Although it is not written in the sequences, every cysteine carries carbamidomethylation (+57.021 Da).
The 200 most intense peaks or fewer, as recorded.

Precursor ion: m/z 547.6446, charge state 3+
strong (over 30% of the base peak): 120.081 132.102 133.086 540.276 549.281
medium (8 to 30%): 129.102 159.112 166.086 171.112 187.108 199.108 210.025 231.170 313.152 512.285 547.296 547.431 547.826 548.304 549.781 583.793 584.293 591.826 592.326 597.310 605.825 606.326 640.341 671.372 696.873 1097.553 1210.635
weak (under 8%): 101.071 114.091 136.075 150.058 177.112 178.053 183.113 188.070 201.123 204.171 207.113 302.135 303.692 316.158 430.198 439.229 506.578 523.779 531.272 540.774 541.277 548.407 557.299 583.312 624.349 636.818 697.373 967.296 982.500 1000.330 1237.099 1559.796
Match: TPNNIKQVSDLISVL
Chance of being right: 99%
Formula: C72H125N19O24; Monoisotopic mass: 1639.9145 Da; Mass error: -1.5 ppm; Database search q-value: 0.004; Protein: Probable ATP-dependent RNA helicase DDX5 (DDX5, P17844); Measured neutral mass: 1639.912 Da
Peak assignments: Imm-Q (101.071), y1-H2O (114.091), y1 (132.102), VS-CO internal (159.112), a2 (171.112), IS-H2O internal (183.113), VS internal (187.108), b2 (199.108), IS internal (201.123), y2 (231.170), VSD internal (302.135), b3 (313.152), PNNI internal (439.229), a5 (512.285), b5 (540.276), b5 iso1 (541.277), b10(2+) (549.281), b10(2+) iso1 (549.781), b11-NH3(2+) (597.310), b11(2+) (605.825), b11(2+) iso1 (606.326), b13-H2O(2+) (696.873), b13-H2O(2+) iso1 (697.373), b10 (1097.553), b11 (1210.635)

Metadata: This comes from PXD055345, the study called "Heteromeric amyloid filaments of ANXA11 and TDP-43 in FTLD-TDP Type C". In terms of species, the sample is from Homo sapiens. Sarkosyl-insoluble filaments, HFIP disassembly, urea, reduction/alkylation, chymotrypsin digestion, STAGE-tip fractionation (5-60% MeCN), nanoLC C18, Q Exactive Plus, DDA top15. Conditions of this sample: material: prefrontal cortex, sarkosyl-insoluble filament extract; clinical group: FTLD-TDP type C; extract: sarkosyl-insoluble, chymotrypsin digest; fraction: 2. enzyme=chymotrypsin. Setup: Q Exactive Plus, HCD.